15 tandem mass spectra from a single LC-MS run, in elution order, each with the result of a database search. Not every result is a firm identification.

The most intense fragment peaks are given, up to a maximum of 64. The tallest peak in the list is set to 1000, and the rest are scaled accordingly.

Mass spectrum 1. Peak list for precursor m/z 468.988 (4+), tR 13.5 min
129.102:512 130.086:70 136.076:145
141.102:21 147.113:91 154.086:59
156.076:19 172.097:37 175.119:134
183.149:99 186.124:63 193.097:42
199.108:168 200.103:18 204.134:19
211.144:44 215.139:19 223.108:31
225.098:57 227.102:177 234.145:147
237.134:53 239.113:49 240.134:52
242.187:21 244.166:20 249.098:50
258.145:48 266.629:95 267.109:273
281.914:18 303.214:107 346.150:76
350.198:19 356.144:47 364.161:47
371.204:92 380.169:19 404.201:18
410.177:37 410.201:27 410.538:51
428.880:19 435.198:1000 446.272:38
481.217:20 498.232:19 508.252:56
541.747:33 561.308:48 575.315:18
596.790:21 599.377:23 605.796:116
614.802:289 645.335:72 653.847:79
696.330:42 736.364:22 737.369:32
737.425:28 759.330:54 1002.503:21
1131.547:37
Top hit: HEPAPIPEEGKW[+31.9898]VHSK
Confidence: 80%
Explained peaks:
435.198	b4
129.102	y1-H2O
614.802	y10 2+
267.109	b2
227.102	internal EP
199.108	internal EP-CO
234.145	y2
605.796	y10-H2O 2+
183.149	internal PI-CO
266.629	b5 2+
371.204	y3
147.113	y1
346.150	b3-H2O
645.335	b6
130.086	y1-NH3
186.124	internal GK
225.098	internal HS
759.330	internal PEEGKW[+31.9898]
237.134	internal VH
249.098	b2-H2O
239.113	a2
364.161	b3
356.144	internal PEE
211.144	internal PI
1131.547	y9
410.201	y10 3+
1002.503	y8

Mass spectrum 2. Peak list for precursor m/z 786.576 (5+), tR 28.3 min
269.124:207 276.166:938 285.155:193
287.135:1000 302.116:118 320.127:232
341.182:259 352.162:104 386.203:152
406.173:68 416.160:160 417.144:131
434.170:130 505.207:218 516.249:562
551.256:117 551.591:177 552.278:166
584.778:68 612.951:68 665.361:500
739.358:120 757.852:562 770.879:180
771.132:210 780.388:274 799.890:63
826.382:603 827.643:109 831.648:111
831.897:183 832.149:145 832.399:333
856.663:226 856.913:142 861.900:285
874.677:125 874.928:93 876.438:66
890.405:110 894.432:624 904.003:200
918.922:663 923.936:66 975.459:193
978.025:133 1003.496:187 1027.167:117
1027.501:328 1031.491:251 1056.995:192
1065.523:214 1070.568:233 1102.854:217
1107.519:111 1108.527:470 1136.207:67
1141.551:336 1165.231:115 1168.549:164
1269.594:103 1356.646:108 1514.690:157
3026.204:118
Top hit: AM[+15.9949]TNAVEDAGIRPEEITYINAHGTSTHHNDLFETR at M+2
Confidence: 99%
Monoisotopic mass: 3925.8289 Da; Order not fixed by the main ion series: A1-T3, E7-D8, G10-I16, G23-S25, F32-E33, T34-R35
Explained peaks:
287.135	internal TNA
276.166	y2
918.922	y16 2+
894.432	y7
826.382	y14 2+
516.249	y8 2+
757.852	y13 2+
665.361	y5
1108.527	y29 3+
1141.551	y30 3+
1027.501	y27 3+ M+1
861.900	y15 2+
780.388	y6
1031.491	y8
320.127	b3
505.207	b5
269.124	internal TNA-H2O
285.155	internal NAV
975.459	y17 2+
1056.995	y18 2+
1003.496	y26 3+
551.591	y14 3+ M+1
552.278	y4
1168.549	y9
416.160	b4-H2O
1514.690	y13
386.203	internal TNAV
417.144	b4-NH3
434.170	b4
302.116	b3-H2O
551.256	y14 3+
1027.167	y27 3+
1165.231	y31 3+
1107.519	y19 2+
1269.594	y10
612.951	y16 3+
584.778	y9 2+
406.173	a4

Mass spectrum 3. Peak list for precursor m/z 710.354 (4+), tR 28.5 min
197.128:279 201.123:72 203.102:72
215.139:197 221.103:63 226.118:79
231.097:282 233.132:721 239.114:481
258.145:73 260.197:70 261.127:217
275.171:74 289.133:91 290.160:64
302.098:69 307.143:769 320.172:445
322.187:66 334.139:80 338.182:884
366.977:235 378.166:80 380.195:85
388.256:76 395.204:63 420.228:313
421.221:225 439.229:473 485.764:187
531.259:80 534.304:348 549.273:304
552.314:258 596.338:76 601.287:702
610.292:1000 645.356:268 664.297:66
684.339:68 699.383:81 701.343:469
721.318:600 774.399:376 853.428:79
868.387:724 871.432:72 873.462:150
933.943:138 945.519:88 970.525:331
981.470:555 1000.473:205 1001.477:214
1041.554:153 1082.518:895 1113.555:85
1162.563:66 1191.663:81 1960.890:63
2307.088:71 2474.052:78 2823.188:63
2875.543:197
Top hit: M[+15.9949]LGEFLEDGKHIDHGVAPVEGAELQK at M+3
Confidence: 90%
Monoisotopic mass: 2834.3909 Da; Order not fixed by the main ion series: M1-L2, G3-V16, G21-E23, Q25-K26
Explained peaks:
233.132	a2
774.399	y7
970.525	y9
197.128	b2-CH4SO
645.356	y6
261.127	b2
485.764	y9 2+
1041.554	y10
873.462	y8
388.256	y3
275.171	y2
258.145	y2-NH3

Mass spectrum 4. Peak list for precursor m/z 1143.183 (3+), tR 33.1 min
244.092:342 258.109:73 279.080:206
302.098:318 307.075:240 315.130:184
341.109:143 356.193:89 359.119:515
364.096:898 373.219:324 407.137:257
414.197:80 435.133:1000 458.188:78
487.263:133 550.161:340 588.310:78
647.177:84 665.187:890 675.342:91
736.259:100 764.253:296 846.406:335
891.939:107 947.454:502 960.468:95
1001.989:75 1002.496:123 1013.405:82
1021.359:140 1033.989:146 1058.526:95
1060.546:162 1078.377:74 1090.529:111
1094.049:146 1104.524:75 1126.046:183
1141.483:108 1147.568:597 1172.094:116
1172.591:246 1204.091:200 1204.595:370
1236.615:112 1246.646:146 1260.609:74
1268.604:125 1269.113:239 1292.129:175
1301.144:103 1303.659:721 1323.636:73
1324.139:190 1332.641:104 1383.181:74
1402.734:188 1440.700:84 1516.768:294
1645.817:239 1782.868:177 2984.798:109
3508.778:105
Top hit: C[+39.9949]YGADDVQEGVAIM[+15.9949]HHENVGVSITGNSTNPTR
Confidence: 75%
Explained peaks:
435.133	b4
364.096	b3
665.187	b6
1303.659	y13
1147.568	y11
359.119	internal GADD
947.454	y9
1204.595	y23 2+ M+1
244.092	internal EN
550.161	b5
846.406	y8
373.219	y3
302.098	internal ADD
764.253	b7
1516.768	y15
407.137	a4
1172.591	y23-CH4SO 2+ M+1
307.075	b2
1645.817	y16
1269.113	y24 2+ M+1
279.080	a2
1204.091	y23 2+
1324.139	y25-NH3 2+
1402.734	y14
315.130	internal QEG
1126.046	y21 2+
1782.868	y17
1060.546	y10
1094.049	y21-CH4SO 2+
1033.989	y19 2+
1246.646	y12
1021.359	b9
487.263	y4
1268.604	y24 2+
1002.496	y19-CH4SO 2+ M+1
1172.094	y23-CH4SO 2+
1236.615	y24-CH4SO 2+
1090.529	y20 2+
891.939	y17 2+
1332.641	y25 2+
736.259	a7
960.468	y18 2+
1058.526	y20-CH4SO 2+
675.342	y6
356.193	y3-NH3
647.177	b6-H2O
1013.405	b18 2+
414.197	internal VQEG
458.188	internal DDVQ
588.310	y5
1001.989	y19-CH4SO 2+
1078.377	b10
258.109	internal QE
1323.636	y25-H2O 2+

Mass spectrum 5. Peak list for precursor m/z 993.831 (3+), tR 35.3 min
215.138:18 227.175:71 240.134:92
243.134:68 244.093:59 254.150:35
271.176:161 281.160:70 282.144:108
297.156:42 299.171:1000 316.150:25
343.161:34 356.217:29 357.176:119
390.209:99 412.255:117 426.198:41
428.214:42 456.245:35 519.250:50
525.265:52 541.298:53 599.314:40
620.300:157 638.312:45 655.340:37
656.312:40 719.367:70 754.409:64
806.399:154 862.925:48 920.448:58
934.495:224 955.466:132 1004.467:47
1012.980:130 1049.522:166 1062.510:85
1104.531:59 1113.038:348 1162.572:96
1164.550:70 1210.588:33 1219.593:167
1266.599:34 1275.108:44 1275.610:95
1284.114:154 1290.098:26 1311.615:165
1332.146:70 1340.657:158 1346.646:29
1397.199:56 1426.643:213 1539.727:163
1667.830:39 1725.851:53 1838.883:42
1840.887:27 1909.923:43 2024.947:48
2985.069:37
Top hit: NALLENVTVDANGKIDFDDKSVTENTR at M+1
Confidence: 99%
Monoisotopic mass: 2977.4629 Da; Order not fixed by the main ion series: N1-A2, G13-K14, N25-R27
Explained peaks:
299.171	b3
1113.038	y20 2+
934.495	y8
1426.643	y12
1219.593	y22 2+
1049.522	y9
1311.615	y11
1539.727	y13
271.176	a3
1340.657	y24 2+
620.300	y5
1284.114	y23 2+
806.399	y7
955.466	y17 2+
1012.980	y18 2+
357.176	internal LEN
412.255	b4
282.144	b3-NH3
390.209	y3
1162.572	y21 2+
1275.610	y23-NH3 2+
1062.510	y19 2+
227.175	internal LL
1164.550	y10
719.367	y6
281.160	b3-H2O
1332.146	y24-NH3 2+
243.134	internal LE
754.409	b7
244.093	internal EN
1104.531	y20-NH3 2+
1397.199	y25 2+
541.298	b5
525.265	y9 2+
519.250	y4
2024.947	y18
862.925	y15 2+
1004.467	y18-NH3 2+
638.312	b6-NH3
1275.108	y23-H2O 2+
1909.923	y17
1838.883	y16
656.312	y11 2+
655.340	b6
456.245	internal LENV
343.161	internal ENV
1210.588	y22-H2O 2+
356.217	internal LLE
316.150	internal TVD
215.138	internal LE-CO

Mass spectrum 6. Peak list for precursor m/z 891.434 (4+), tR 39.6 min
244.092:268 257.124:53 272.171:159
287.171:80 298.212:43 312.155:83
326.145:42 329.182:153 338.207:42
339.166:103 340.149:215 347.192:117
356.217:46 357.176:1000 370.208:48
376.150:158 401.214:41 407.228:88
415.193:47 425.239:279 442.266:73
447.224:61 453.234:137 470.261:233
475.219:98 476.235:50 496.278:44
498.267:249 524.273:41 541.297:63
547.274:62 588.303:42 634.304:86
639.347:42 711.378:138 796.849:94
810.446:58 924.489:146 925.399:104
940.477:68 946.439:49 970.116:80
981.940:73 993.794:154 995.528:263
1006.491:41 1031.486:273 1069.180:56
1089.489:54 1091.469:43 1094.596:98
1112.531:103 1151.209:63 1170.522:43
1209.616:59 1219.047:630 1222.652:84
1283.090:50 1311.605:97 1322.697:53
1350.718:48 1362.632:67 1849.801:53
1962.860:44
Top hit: LNEILAANTGKPYDVIAADTERDYYMSAEEAK at M+1
Confidence: 80%
Other possibilities: LNEILAAN[+0.9840]TGKPYDVIAADTERDYYMSAEEAK (15%)
Deamidation and a 13C precursor both add about 1 Da.
Explained peaks for the first candidate:
357.176	b3
1219.047	y21 2+
244.092	internal NE
470.261	b4
340.149	b3-NH3
376.150	internal PYD
993.794	y27 3+
329.182	a3
453.234	b4-NH3
347.192	y3
925.399	y16 2+
339.166	b3-H2O
475.219	internal PYDV
1311.605	y23 2+
796.849	y13 2+
634.304	y6
970.116	y26 3+
287.171	internal TGK
442.266	a4
981.940	y17 2+
547.274	y5
1069.180	y29 3+
257.124	internal AAN
1849.801	y16
1283.090	y22 2+
476.235	y4
946.439	y25 3+
370.208	internal LAAN
356.217	internal EIL
1962.860	y17
1170.522	y20 2+
298.212	internal ILA
1091.469	y9
338.207	internal EIL-H2O
588.303	internal PYDVI
401.214	internal NTGK

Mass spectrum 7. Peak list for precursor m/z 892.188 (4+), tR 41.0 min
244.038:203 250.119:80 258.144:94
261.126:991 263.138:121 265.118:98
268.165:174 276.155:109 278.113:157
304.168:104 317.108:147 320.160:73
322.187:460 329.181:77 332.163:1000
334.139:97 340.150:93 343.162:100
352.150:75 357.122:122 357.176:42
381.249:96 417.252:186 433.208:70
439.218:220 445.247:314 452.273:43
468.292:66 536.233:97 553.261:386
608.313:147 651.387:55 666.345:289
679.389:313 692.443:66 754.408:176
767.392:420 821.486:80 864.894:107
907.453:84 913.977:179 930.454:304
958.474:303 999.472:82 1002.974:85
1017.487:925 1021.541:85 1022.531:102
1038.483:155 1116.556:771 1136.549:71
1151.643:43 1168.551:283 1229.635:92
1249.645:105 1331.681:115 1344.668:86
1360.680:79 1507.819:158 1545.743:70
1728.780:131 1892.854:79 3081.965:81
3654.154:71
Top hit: M[+15.9949]LAIYPDEKHYLTVNNTSNDIVSYTINYEK at M+1
Confidence: 95%
Monoisotopic mass: 3563.7130 Da; Order not fixed by the main ion series: M1-L2, P6-T17, S18-N19, E29-K30
Explained peaks:
332.163	b3
261.126	b2
1017.487	y8
1116.556	y9
767.392	y6
553.261	y4
445.247	b4
930.454	y7
666.345	y5
1168.551	b20 2+
439.218	y3
417.252	a4
268.165	b3-CH4SO
278.113	internal NY
608.313	b5
317.108	internal SND
276.155	y2
304.168	a3
343.162	internal NDI
265.118	internal YT
334.139	internal SYT-H2O
536.233	y4-NH3
381.249	b4-CH4SO
258.144	y2-H2O
1229.635	y10
1344.668	y11
999.472	y8-H2O
250.119	internal NY-CO
329.181	internal TIN
352.150	internal SYT
1545.743	y13

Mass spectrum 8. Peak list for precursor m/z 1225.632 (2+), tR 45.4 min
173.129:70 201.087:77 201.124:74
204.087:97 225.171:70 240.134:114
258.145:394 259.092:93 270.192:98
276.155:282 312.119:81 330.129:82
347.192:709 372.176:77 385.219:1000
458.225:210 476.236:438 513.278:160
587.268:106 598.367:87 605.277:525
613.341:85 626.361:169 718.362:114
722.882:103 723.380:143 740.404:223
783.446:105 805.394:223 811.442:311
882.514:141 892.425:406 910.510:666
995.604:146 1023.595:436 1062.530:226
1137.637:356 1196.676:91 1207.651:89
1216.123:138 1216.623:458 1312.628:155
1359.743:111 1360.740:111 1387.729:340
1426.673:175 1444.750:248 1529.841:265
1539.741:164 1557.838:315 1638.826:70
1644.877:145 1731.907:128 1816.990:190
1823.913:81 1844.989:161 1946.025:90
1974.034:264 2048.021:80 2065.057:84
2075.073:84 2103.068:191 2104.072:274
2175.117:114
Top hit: RIDQINAVLNSYGISSIEEAEK at M+1
Confidence: 99%
Monoisotopic mass: 2448.2496 Da; Order not fixed by the main ion series: R1-I2, S11-Y12, E21-K22
Explained peaks:
385.219	b3
347.192	y3
910.510	b8
605.277	y5
1216.623	precursor-NH3 2+
476.236	y4
1023.595	b9
892.425	y8
258.145	y2-H2O
1137.637	b10
1387.729	b12
1557.838	b14
811.442	b7
276.155	y2
2104.072	b19 M+1
1529.841	a14
1974.034	b18
1444.750	b13
1062.530	y10
805.394	y7
740.404	b6
458.225	y4-H2O
2103.068	b19
1816.990	a17
1426.673	y13
626.361	b5
1539.741	y14
1844.989	b17
513.278	b4
1312.628	y12
995.604	a9
1644.877	b15
723.380	b6-NH3
882.514	a8
1216.123	precursor-H2O 2+
1731.907	b16
718.362	y6
1360.740	a12 M+1
1359.743	a12
587.268	y5-H2O
783.446	a7
722.882	b13 2+
270.192	b2
259.092	internal EE
1946.025	a18
1207.651	b11-NH3
598.367	a5
2075.073	a19
2065.057	y19
330.129	internal EEA
312.119	internal EEA-H2O
1823.913	y17
2048.021	y19-NH3
372.176	internal IEE
201.087	internal EA
201.124	internal IS
173.129	internal IS-CO
1638.826	y15

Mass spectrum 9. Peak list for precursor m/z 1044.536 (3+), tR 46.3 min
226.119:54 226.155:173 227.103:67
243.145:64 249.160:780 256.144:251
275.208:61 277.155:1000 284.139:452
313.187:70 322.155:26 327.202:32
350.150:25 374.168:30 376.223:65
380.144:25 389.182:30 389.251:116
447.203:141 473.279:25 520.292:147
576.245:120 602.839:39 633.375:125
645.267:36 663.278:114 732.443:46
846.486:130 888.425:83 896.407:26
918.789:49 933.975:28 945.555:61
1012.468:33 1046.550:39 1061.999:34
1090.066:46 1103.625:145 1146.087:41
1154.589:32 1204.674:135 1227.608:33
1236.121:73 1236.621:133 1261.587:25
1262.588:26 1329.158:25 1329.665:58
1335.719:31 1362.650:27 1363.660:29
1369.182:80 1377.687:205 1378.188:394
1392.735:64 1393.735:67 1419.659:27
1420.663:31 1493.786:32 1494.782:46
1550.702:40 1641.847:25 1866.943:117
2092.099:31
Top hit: LYVPWYESPKPEFTGMTGTVNVLMNKK at M+2
Confidence: 99%
Monoisotopic mass: 3128.5715 Da; Order not fixed by the main ion series: L1-Y2, P9-K10, P11-F13, G18-T19
Explained peaks:
277.155	b2
249.160	a2
284.139	internal PW
1378.188	y24 2+ M+1
256.144	internal PW-CO
1377.687	y24 2+
226.155	internal PK
520.292	y4
1103.625	y10
447.203	internal PWY
1204.674	y11
1236.621	y22 2+ M+1
846.486	y7
633.375	y5
576.245	internal PWYE
1866.943	y17
389.251	y3
663.278	internal PWYES
1369.182	y24-NH3 2+
1236.121	y22 2+
313.187	internal SPK
227.103	internal PE
1393.735	y13 M+1
376.223	b3
243.145	internal NK
1392.735	y13
945.555	y8
275.208	y2
1329.665	y23 2+ M+1
918.789	y24 3+
732.443	y6
1090.066	y20 2+
1494.782	y14 M+1
602.839	y11 2+
1046.550	y19 2+
1227.608	y22-NH3 2+
1493.786	y14
327.202	internal NVL
1154.589	y21 2+
2092.099	y19
1335.719	y12
933.975	y17 2+
1362.650	b24-NH3 2+
322.155	internal WY-CO
1329.158	y23 2+
380.144	internal YES
350.150	internal WY
473.279	b4

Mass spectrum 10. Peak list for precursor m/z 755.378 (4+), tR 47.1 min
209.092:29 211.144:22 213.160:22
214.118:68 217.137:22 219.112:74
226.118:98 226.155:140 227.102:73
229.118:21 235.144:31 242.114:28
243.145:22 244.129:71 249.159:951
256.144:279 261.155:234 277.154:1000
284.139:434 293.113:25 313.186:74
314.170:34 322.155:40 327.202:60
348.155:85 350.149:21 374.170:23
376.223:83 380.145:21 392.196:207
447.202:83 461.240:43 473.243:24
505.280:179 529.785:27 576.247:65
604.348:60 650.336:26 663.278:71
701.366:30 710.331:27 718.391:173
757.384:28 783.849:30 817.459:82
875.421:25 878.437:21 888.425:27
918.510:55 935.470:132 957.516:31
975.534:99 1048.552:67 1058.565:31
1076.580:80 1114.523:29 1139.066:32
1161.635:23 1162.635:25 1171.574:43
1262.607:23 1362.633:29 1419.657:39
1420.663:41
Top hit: LYVPWYESPKPEFTGM[+15.9949]TGTVNVLMNK at M+1
Confidence: 85%
Other possibilities: LYVPW[+15.9949]YESPKPEFTGMTGTVNVLMNK at M+1 (5%)
Positional isomers that this scan does not fully resolve.
Monoisotopic mass: 3016.4715 Da; Order not fixed by the main ion series: L1-Y2, P4-M16, N25-K26
Explained peaks for the first candidate:
277.154	b2
249.159	a2
284.139	internal PW
256.144	internal PW-CO
261.155	y2
392.196	y3
505.280	y4
718.391	y6
226.155	internal PK
975.534	y9
447.202	internal PWY
376.223	b3
817.459	y7
1076.580	y10
313.186	internal SPK
227.102	internal PE
244.129	y2-NH3
663.278	internal PWYES
214.118	internal VN
576.247	internal PWYE
327.202	internal NVL
604.348	y5
918.510	y8
322.155	internal WY-CO
957.516	y9-H2O
1058.565	y10-H2O
701.366	y6-NH3
209.092	internal PE-H2O
529.785	y10-H2O 2+
293.113	internal YE
374.170	internal PEF
243.145	y2-H2O
213.160	internal VL
350.149	internal WY
380.145	internal YES

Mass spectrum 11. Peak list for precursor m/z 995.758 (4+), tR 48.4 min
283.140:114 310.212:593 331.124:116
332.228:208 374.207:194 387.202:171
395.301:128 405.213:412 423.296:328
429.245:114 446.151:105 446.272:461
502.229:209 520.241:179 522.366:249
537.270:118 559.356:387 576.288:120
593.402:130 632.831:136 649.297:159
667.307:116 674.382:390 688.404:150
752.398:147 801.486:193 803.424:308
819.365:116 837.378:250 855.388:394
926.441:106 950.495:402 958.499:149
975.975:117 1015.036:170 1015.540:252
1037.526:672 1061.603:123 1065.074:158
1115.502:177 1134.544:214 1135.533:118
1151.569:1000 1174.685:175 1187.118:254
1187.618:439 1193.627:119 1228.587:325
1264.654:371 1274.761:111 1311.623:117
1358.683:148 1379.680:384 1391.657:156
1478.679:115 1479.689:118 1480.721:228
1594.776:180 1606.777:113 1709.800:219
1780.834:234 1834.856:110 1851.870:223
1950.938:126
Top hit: EKFDFSTPYIYSKPVLIVAADNTDINSFEDINGKK at M+1
Confidence: 99%
Monoisotopic mass: 3977.9939 Da; Order not fixed by the main ion series: E1-F3, S6-T7, P8-Y9, P14-L16, G33-K35
Explained peaks:
1151.569	y10
1037.526	y9
310.212	internal PVL
446.272	y4
1187.618	y22 2+ M+1
405.213	b3
950.495	y8
855.388	b7
674.382	y6
559.356	y5
1379.680	y12
1264.654	y11
423.296	internal PVLI
1228.587	b10
803.424	y7
1187.118	y22 2+
1015.540	b17 2+ M+1
837.378	b7-H2O
522.366	internal PVLIV
1780.834	y16
1480.721	y13
1851.870	y17
1709.800	y15
1134.544	y10-NH3
502.229	b4-H2O
332.228	y3
374.207	internal PYI
1594.776	y14
520.241	b4
1115.502	b9
387.202	b3-H2O
1015.036	b17 2+
649.297	b5-H2O
1391.657	b11
958.499	b16 2+
752.398	internal PYIYSK
632.831	y11 2+
593.402	internal PVLIVA
1950.938	y18
576.288	y10 2+
537.270	internal PYIY
1479.689	b12 M+1
975.975	y18 2+
667.307	b5
331.124	internal DNT
1478.679	b12
429.245	y4-NH3
1606.777	b13
1834.856	y17-NH3
926.441	y17 2+
446.151	internal DNTD

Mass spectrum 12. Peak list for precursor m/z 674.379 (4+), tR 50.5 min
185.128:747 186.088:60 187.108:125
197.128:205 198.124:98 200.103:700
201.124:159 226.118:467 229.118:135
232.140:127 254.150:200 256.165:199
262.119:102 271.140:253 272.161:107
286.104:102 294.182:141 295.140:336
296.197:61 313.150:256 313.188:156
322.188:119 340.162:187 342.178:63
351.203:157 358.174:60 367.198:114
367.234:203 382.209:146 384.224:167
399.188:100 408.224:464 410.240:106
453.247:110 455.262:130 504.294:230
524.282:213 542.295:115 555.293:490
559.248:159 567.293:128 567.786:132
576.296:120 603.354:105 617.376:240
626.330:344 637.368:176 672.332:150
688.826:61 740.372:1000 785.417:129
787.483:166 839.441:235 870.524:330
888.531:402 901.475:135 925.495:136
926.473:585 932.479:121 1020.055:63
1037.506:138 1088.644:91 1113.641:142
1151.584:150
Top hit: AIAQASIPVVAHLGLTPQSVNAFGGFK at M+1
Confidence: 99%
Monoisotopic mass: 2692.4701 Da; Order not fixed by the main ion series: A1-I2, P8-T16, P17-Q18, F26-K27
Explained peaks:
740.372	y7
185.128	b2
200.103	internal AQ
926.473	y9
555.293	y5
226.118	internal PQ
408.224	y4
626.330	y6
295.140	internal PQS-H2O
313.150	internal PQS
271.140	internal AQA
617.376	internal PVVAHL
839.441	y8
504.294	internal PVVAH
524.282	b6-H2O
197.128	internal PV
367.234	internal PVVA
254.150	internal ASI-H2O
256.165	b3
637.368	b7-H2O
384.224	b4
201.124	internal SI
351.203	y3
313.188	internal IAQ
1151.584	y11
294.182	y2
1037.506	y10-NH3
567.786	y11-NH3 2+
455.262	b5
567.293	y11-H2O 2+
187.108	internal SV
576.296	y11 2+
322.188	internal AHL
542.295	b6
367.198	b4-NH3
272.161	internal ASI
262.119	internal FGG
198.124	internal PQ-CO
1020.055	y20 2+
296.197	internal PVV
186.088	internal NA
358.174	internal AQAS

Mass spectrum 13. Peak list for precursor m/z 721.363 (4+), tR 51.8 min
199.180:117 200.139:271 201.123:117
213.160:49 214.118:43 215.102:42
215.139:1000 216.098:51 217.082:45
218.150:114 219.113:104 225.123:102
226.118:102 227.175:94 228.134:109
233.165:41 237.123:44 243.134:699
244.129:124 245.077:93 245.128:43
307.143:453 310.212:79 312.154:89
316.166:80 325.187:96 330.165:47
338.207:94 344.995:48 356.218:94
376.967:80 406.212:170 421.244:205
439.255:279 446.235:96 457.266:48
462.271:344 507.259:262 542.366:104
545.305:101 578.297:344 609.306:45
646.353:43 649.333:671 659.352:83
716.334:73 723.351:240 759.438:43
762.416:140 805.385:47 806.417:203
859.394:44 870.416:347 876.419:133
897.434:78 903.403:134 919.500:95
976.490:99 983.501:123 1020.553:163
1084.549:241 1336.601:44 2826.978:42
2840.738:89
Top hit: FANSGGVTAAVLESLKESNDEIAATVC[+57.0215]K at M+1
Confidence: 90%
Monoisotopic mass: 2880.4175 Da; Order not fixed by the main ion series: F1-A2, N3-A9, V11-L12, E13-K16, E17-D20, C27-K28
Explained peaks:
649.333	y6
307.143	y2
578.297	y5
507.259	y4
406.212	y3
762.416	y7
876.419	b10
244.129	internal TAA
219.113	b2
226.118	internal TAA-H2O
446.235	y8 2+
312.154	internal LES-H2O
316.166	y6-H2O 2+
897.434	y16 2+
716.334	b8-H2O
805.385	b9
330.165	internal LES
859.394	b10-NH3
1336.601	y12
214.118	internal GGV
245.128	y4-H2O 2+

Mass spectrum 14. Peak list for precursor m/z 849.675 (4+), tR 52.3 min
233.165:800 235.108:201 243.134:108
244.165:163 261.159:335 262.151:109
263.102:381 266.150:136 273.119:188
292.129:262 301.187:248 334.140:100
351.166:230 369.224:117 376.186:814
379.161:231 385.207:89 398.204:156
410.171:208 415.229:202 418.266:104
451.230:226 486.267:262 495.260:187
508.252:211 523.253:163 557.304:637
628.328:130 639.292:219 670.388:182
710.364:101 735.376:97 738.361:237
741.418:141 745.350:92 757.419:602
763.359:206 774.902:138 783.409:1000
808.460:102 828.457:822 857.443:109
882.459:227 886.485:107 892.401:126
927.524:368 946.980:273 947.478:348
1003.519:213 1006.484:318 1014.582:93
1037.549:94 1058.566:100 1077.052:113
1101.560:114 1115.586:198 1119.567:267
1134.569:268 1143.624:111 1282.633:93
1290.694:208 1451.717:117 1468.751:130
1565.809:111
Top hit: SGAYPSSISGVIYQSGQFPPAGQGMVASIAANGPK at M+1
Confidence: 90%
Other possibilities: SGAYPSSISGVIYQSGQ[+0.9840]FPPAGQGMVASIAANGPK (5%); SGAYPSSISGVIYQ[+0.9840]SGQFPPAGQGMVASIAANGPK (5%)
Deamidation and a 13C precursor both add about 1 Da.
Monoisotopic mass: 3393.6663 Da; Order not fixed by the main ion series: S1-Y4, P5-I8, S9-V11, Q14-F18, P20-Q23, P34-K35
Explained peaks for the first candidate:
783.409	y17 2+
828.457	y9
557.304	y6
757.419	y8
927.524	y10
1006.484	b11
1119.567	b12
292.129	internal YQ
486.267	y5
301.187	y3
379.161	b4
351.166	a4
451.230	internal PPAGQ
508.252	internal PPAGQG
763.359	b8
415.229	y4
235.108	internal AY
1115.586	y12
273.119	internal QSG
670.388	y7
244.165	y2
398.204	y4-NH3
774.902	y17-NH3 2+
266.150	internal PPA
1468.751	y16
1451.717	y16-NH3
1101.560	b12-H2O
1565.809	y17
1058.566	y11
1282.633	b13
745.350	b8-H2O
385.207	internal PSSI

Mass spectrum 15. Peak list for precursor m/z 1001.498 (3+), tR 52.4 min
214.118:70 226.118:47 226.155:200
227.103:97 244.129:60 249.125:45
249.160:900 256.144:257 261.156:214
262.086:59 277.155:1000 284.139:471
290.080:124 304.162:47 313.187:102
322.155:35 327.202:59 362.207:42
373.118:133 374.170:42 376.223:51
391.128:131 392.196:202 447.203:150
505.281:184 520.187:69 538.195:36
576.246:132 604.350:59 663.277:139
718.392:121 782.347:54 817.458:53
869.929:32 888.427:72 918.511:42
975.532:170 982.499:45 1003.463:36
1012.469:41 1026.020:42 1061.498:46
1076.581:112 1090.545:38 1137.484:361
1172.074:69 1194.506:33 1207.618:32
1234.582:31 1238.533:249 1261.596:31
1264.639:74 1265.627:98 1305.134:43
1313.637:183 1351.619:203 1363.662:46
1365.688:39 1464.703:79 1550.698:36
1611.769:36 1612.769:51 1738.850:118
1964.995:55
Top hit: LYVPWYESPKPEFTGMTGTVNVLMNK at M+1
Confidence: 99%
Monoisotopic mass: 3000.4765 Da; Order not fixed by the main ion series: L1-Y2, P4-W5, P9-K10, P11-F13, N25-K26
Explained peaks:
277.155	b2
249.160	a2
284.139	internal PW
256.144	internal PW-CO
261.156	y2
392.196	y3
226.155	internal PK
505.281	y4
1313.637	y23 2+
975.532	y9
447.203	internal PWY
663.277	internal PWYES
576.246	internal PWYE
718.392	y6
1738.850	y16
1076.581	y10
313.187	internal SPK
227.103	internal PE
1264.639	y12
214.118	internal VN
1172.074	y21 2+
244.129	y2-NH3
604.350	y5
327.202	internal NVL
817.458	y7
376.223	b3
982.499	y18 2+
249.125	internal FT
1305.134	y23-NH3 2+
918.511	y8
1026.020	y19 2+
374.170	internal PEF
1365.688	y13
1090.545	y20 2+
869.929	y16 2+
1207.618	y11

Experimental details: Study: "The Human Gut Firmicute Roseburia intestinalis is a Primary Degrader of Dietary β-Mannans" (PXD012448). The biological material was derived from Roseburia intestinalis L1-82. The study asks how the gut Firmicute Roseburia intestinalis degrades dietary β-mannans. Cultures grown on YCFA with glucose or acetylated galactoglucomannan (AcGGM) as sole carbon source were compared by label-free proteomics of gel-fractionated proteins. Sample details: strain: L1-82; genome: PRJNA30005; medium: YCFA with 0.5% acetylated galactoglucomannan; time: mid-exponential phase. Enzyme: trypsin. Acquisition: HCD on Q Exactive.